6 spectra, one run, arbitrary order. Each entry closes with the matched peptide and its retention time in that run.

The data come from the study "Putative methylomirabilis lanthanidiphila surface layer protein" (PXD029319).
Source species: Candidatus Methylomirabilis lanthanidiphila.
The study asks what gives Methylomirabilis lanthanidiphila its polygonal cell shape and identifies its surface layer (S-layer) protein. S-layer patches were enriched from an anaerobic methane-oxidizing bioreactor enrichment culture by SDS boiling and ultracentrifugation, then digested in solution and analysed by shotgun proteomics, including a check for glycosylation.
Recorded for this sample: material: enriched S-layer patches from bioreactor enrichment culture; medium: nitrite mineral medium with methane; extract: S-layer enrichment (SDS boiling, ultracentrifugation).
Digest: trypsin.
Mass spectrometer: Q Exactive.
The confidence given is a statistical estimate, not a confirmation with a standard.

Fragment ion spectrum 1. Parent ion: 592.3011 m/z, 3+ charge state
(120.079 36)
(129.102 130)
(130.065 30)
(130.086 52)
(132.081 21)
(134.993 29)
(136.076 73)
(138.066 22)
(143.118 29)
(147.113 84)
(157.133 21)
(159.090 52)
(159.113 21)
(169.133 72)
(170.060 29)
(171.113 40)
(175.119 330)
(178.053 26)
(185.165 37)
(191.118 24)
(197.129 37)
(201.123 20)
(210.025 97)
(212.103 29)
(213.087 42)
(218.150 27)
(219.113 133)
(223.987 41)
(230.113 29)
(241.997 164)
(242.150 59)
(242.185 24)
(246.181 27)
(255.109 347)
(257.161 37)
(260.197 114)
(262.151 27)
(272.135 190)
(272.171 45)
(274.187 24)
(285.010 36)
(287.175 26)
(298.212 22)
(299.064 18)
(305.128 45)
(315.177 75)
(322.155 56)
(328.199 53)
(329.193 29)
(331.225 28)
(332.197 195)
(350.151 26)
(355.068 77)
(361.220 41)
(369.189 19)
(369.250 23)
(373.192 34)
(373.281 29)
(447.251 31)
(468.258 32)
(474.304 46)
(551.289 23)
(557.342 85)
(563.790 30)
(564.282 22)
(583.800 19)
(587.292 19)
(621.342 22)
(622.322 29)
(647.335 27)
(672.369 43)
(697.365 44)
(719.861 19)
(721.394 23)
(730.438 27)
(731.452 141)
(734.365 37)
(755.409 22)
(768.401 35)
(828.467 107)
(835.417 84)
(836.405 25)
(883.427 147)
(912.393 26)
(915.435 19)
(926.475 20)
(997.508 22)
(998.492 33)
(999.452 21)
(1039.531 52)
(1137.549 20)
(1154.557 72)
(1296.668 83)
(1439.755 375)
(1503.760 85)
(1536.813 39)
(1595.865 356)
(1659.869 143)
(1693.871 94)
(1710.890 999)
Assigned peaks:
* 175.119 = y1
* 274.187 = y2
* 361.220 = y3
* 474.304 = y4
* 621.342 = y5
* 1503.760 = y13
* 1659.869 = y14
* 272.135 = b2
* 369.189 = b3
* 468.258 = b4
* 697.365 = b6
* 768.401 = b7
* 883.427 = b8
* 1039.531 = b9
* 1154.557 = b10
* 257.161 = y2-NH3
* 557.342 = y5-CH4SO
* 672.369 = y6-CH4SO
* 828.467 = y7-CH4SO
* 1439.755 = y13-CH4SO
* 1595.865 = y14-CH4SO
* 255.109 = b2-NH3
* 551.289 = b5-H2O
Likeliest peptide: DRPVTQADRDM(ox)ISVR, 0.99
Retention time: 17.7 min

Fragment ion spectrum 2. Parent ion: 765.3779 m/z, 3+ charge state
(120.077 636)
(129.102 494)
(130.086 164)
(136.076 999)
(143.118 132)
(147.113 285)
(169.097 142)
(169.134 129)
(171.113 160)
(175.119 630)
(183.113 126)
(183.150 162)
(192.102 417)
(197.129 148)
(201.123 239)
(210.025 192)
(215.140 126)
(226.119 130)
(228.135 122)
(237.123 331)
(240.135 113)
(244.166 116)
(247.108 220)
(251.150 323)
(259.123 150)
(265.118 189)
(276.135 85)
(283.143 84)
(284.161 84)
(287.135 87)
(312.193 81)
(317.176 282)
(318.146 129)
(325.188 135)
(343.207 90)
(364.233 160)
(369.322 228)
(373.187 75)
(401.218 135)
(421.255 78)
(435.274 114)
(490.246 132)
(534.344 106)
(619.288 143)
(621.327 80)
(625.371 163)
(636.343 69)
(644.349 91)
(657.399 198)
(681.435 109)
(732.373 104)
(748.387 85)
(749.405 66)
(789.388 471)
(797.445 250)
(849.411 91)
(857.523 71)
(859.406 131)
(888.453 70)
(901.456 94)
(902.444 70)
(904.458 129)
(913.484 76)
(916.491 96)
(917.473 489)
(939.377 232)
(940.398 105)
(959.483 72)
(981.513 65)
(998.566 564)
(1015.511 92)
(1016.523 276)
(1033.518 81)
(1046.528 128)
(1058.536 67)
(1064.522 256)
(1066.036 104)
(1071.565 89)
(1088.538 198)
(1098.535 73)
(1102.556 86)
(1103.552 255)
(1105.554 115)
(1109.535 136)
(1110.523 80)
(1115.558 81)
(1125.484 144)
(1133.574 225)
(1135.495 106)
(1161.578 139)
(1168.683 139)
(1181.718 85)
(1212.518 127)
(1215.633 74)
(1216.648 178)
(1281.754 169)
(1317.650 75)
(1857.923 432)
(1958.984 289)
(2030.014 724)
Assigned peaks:
* 175.119 = y1
* 490.246 = y3
* 619.288 = y4
* 732.373 = y5
* 789.388 = y6
* 1064.522 = y8
* 1161.578 = y9
* 1857.923 = y16
* 1958.984 = y17
* 2030.014 = y18
* 1015.511 = y18(2+)
* 1066.036 = y19(2+)
* 265.118 = b2
* 749.405 = b7
* 917.473 = b9
* 1046.528 = b10
* 1133.574 = b11
* 287.135 = y2-NH3
* 247.108 = b2-H2O
* 318.146 = b3-H2O
* 1115.558 = b11-H2O
* 237.123 = a2
* 373.187 = internal PFQ
* 136.076 = Y immonium
Likeliest peptide: YTATGVRPAESPFQGIEWER, 0.99
Retention time: 57.7 min

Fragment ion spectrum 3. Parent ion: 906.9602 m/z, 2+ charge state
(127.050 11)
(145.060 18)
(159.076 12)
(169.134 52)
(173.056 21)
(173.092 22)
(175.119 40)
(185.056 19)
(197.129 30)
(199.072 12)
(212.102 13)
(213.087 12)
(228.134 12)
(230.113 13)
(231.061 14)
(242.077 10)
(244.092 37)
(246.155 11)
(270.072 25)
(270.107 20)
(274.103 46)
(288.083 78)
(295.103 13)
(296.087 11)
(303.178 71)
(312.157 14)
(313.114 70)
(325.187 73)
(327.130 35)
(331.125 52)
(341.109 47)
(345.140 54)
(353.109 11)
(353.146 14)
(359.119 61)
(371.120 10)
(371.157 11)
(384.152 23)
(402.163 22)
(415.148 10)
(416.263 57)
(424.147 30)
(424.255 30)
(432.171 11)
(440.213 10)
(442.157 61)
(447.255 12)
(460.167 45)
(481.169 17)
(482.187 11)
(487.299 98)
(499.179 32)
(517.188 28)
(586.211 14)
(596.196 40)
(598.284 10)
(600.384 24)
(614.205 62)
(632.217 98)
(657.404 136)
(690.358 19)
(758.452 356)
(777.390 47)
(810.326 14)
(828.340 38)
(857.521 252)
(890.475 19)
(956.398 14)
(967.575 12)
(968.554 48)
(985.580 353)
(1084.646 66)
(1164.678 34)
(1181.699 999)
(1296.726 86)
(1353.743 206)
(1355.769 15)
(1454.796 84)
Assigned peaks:
* 175.119 = y1
* 246.155 = y2
* 303.178 = y3
* 416.263 = y4
* 487.299 = y5
* 600.384 = y6
* 657.404 = y7
* 758.452 = y8
* 857.521 = y9
* 985.580 = y10
* 1084.646 = y11
* 1181.699 = y12
* 1296.726 = y13
* 1353.743 = y14
* 1454.796 = y15
* 231.061 = b2
* 288.083 = b3
* 359.119 = b4
* 460.167 = b5
* 517.188 = b6
* 632.217 = b7
* 828.340 = b9
* 956.398 = b10
* 967.575 = y10-H2O
* 968.554 = y10-NH3
* 1164.678 = y12-NH3
* 270.072 = b3-H2O
* 341.109 = b4-H2O
* 442.157 = b5-H2O
* 499.179 = b6-H2O
* 614.205 = b7-H2O
* 810.326 = b9-H2O
* 331.125 = a4
* 432.171 = a5
* 145.060 = internal DG-CO
* 159.076 = internal TG
* 169.134 = internal PV-CO
* 173.056 = internal DG
* 173.092 = internal AT
* 197.129 = internal PV
* 212.102 = internal GAT-H2O
* 213.087 = internal DP
* 228.134 = internal VQ
* 230.113 = internal GAT
* 244.092 = internal DGA
* 270.107 = internal GDP
* 274.103 = internal TGD
* 312.157 = internal DPV
* 325.187 = internal PVQ
* 345.140 = internal DGAT
* 371.157 = internal TGDP
* 424.255 = internal PVQV
* 440.213 = internal DPVQ
Likeliest peptide: DDGATGDPVQVTGLALGAR, 0.99
Retention time: 59.1 min

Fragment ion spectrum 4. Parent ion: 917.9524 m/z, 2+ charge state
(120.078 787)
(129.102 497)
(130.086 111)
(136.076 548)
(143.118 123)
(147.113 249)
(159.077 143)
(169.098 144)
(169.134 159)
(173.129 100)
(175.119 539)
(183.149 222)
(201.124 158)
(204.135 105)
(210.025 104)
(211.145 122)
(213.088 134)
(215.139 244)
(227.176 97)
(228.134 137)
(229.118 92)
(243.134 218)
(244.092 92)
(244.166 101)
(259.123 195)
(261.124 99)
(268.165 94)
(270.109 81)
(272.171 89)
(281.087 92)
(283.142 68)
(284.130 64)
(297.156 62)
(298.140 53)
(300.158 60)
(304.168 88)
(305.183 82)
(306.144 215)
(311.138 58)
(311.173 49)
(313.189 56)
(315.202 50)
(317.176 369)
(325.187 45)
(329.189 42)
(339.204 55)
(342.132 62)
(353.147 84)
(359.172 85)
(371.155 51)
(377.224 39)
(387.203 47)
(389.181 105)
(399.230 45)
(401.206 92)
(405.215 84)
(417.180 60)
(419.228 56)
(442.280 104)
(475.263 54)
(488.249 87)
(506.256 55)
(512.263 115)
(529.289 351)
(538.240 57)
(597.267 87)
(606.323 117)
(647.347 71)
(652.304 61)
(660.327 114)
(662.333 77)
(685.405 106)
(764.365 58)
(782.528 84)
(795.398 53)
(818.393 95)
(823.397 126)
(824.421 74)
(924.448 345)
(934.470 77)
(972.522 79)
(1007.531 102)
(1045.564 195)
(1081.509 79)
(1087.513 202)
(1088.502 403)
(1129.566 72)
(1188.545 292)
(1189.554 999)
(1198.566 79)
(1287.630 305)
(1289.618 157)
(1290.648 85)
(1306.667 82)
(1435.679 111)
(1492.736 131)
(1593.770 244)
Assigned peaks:
* 175.119 = y1
* 529.289 = y4
* 660.327 = y5
* 823.397 = y6
* 924.448 = y7
* 1087.513 = y8
* 1188.545 = y9
* 1287.630 = y10
* 243.134 = b2
* 401.206 = b4
* 647.347 = b6
* 512.263 = y4-NH3
* 215.139 = a2
* 304.168 = internal GFV
* 405.215 = internal TGFV
* 120.078 = F immonium
* 136.076 = Y immonium
Likeliest peptide: IETGFVTYTYMPWAR, 0.99
Retention time: 80.2 min

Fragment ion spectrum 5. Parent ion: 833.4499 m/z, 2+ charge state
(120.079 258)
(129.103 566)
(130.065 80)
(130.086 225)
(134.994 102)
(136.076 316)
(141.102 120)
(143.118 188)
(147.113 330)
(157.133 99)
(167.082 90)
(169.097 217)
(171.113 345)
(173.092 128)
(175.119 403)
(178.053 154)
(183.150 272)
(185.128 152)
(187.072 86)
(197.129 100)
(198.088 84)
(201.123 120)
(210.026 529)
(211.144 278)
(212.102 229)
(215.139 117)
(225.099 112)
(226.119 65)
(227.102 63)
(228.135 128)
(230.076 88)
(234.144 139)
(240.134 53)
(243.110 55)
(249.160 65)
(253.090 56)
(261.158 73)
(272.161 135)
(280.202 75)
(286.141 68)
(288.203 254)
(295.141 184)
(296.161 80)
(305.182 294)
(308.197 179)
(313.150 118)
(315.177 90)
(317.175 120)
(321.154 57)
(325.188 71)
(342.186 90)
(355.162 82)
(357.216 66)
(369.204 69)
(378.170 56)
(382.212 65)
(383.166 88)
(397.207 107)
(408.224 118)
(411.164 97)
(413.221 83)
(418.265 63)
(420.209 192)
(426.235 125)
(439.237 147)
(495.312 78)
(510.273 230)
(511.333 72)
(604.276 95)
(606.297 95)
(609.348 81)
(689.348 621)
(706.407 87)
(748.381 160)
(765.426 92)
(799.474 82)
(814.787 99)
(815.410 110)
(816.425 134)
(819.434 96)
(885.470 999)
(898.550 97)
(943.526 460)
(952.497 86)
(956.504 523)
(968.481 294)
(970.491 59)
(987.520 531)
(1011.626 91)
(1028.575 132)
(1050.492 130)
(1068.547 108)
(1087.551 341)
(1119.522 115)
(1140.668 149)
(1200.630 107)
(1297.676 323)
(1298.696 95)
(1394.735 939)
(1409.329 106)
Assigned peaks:
* 147.113 = y1
* 420.209 = y4
* 689.348 = y7
* 885.470 = y9
* 956.504 = y10
* 1087.551 = y11
* 1200.630 = y12
* 1297.676 = y13
* 1394.735 = y14
* 171.113 = b2
* 272.161 = b3
* 129.103 = y1-H2O
* 130.086 = y1-NH3
* 143.118 = a2
* 296.161 = internal TPP
* 308.197 = internal PPI
* 342.186 = internal PIM
* 413.221 = internal PIMA
* 439.237 = internal PPIM
* 510.273 = internal PPIMA
Likeliest peptide: AVTPPIMAPVPATSGEK, 0.99
Retention time: 40.8 min

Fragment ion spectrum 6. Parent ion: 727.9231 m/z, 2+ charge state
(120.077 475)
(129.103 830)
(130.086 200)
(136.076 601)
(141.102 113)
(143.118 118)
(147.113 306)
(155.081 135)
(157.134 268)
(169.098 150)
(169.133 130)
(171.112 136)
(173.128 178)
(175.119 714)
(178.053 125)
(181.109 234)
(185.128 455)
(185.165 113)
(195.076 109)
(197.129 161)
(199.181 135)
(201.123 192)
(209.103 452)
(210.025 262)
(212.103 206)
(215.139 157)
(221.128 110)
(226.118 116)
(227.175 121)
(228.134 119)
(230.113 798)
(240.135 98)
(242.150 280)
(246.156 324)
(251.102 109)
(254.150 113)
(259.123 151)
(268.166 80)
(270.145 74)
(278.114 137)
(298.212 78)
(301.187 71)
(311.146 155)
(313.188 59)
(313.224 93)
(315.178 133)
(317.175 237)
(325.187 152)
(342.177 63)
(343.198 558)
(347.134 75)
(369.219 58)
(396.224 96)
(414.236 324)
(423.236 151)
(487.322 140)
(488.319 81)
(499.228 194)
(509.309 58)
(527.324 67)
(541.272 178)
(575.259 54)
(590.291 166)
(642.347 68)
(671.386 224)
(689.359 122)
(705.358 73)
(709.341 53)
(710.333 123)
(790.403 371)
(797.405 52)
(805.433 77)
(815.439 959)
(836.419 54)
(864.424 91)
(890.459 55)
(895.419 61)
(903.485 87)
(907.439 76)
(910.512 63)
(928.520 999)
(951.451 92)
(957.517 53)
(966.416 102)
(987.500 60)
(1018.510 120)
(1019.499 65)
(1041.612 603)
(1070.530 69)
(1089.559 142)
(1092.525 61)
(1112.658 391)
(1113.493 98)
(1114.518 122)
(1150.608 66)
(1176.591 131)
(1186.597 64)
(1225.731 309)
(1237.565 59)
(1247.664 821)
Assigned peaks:
* 175.119 = y1
* 246.156 = y2
* 671.386 = y6
* 815.439 = y8
* 928.520 = y9
* 1041.612 = y10
* 1225.731 = y12
* 230.113 = b2
* 343.198 = b3
* 414.236 = b4
* 527.324 = b5
* 910.512 = y9-H2O
* 212.103 = b2-H2O
* 325.187 = b3-H2O
* 396.224 = b4-H2O
* 509.309 = b5-H2O
* 298.212 = internal LAI
* 313.188 = internal QLA
Likeliest peptide: TQLAILSGPTVQAR, 0.99
Retention time: 45.3 min